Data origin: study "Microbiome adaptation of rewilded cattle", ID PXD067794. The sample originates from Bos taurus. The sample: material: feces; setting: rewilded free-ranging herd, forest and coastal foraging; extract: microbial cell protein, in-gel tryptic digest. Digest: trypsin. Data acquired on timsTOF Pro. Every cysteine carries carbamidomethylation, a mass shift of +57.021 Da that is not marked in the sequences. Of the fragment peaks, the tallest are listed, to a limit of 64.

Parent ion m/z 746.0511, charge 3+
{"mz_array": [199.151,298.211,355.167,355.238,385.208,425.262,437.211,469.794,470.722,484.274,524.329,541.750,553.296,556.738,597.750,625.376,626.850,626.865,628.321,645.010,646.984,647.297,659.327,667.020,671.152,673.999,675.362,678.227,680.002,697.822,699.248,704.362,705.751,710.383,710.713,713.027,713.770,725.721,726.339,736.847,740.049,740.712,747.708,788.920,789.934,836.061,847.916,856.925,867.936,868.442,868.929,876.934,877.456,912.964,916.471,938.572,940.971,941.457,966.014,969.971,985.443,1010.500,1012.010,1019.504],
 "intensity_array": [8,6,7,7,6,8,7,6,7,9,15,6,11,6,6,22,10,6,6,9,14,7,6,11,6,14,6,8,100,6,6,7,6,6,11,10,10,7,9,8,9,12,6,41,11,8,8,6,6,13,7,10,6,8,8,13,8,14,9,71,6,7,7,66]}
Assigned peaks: {"298.211": "b3", "355.238": "b4", "385.208": "internal-VVGE", "425.262": "y3", "469.794": "y8(2+)", "484.274": "b5", "524.329": "y4", "625.376": "y5", "646.984": "y17(3+)", "680.002": "y18(3+)", "713.027": "y19(3+)", "740.049": "prec-H2O(3+)", "867.936": "y15-H2O(2+)", "868.442": "y15-H2O(2+) M+1", "876.934": "y15(2+)", "938.572": "y8", "941.457": "y16(2+)", "969.971": "y17(2+)", "985.443": "b9", "1010.500": "y18-H2O(2+)", "1019.504": "y18(2+)"}
Rank 1: VVVGECP(+15.99)NNPESISLTVLHR
ID confidence: very low
Other candidates: VVVGECPNNP(+15.99)ESISLTVLHR - very low
Same sequence; the site is what is uncertain.